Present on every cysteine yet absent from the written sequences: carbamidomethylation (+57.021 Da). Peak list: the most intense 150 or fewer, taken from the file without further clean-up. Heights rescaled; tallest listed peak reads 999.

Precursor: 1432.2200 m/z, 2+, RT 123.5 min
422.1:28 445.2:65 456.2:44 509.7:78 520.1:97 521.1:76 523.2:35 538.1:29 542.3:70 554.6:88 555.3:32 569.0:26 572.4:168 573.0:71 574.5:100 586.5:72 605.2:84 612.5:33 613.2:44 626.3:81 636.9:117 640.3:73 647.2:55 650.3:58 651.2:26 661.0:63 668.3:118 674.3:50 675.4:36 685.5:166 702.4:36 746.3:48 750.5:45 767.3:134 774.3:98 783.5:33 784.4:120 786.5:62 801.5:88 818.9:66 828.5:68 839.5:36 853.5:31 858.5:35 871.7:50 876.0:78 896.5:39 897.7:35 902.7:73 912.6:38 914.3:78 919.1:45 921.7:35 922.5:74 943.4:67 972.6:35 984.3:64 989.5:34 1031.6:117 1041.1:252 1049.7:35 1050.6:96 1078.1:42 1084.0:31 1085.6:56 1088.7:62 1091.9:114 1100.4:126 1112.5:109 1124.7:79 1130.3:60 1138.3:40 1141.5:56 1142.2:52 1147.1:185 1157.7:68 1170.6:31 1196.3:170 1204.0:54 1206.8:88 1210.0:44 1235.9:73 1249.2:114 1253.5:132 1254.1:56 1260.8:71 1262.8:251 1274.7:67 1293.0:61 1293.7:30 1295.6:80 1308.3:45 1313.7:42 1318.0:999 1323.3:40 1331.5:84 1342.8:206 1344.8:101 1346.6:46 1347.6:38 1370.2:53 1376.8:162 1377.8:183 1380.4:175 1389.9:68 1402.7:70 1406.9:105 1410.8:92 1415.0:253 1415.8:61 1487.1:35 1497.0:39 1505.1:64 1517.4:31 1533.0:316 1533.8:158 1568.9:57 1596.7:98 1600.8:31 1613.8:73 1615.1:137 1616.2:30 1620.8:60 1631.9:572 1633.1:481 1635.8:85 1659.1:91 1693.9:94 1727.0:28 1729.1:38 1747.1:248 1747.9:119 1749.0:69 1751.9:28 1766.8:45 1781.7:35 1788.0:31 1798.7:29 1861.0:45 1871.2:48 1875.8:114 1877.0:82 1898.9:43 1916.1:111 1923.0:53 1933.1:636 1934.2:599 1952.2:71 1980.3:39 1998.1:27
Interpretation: NDENVLVFGEDVGVNGGVFRATEGLQK
ID confidence: 99%
Next best: n/a
Calculated monoisotopic mass: 2862.4148 Da
Precursor error: +3.7 ppm
Share of listed intensity explained: 42%
Backbone bonds with an ion: 16 of 26
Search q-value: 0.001
Protein: Pyruvate dehydrogenase E1 component subunit beta (pdhB, P21882)
Location: 20-46
Taxon: Bacillus subtilis
Order taken from the database: N1-D2, G9-E10, G13-V14, G16-V18, R20-A21, E23-K27
Peaks accounted for:
  1318.0 y25 2+
  1933.1 y19
  1934.2 y19 isotope
  1631.9 y16
  1633.1 y16 isotope
  1533.0 y15
  1262.8 y12
  1747.1 y17
  1196.3 y23 2+
  572.4 b5
  685.5 b6
  1376.8 y13
  1533.8 y15 isotope
  1615.1 y16-NH3
  1253.5 y24 2+
  784.4 b7
  1747.9 y17 isotope
  668.3 b6-NH3
  1916.1 y19-NH3
  574.5 y5
  902.7 y8
  456.2 b4-NH3
  1313.7 b12-H2O
  1729.1 y17-H2O
  675.4 y6
  1049.7 y9
  555.3 b5-NH3
  1616.2 y16-NH3 isotope

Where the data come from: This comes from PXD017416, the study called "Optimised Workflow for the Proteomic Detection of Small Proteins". Species sampled: Bacillus subtilis subsp. subtilis str. 168. The sample: strain: 168 trp+; material: cells; extract: Lys-C digest; method: LTQ Orbitrap Elite, CID. Note that fragmentation was by CID. Fragments were measured at unit resolution, so match them within 0.5 m/z.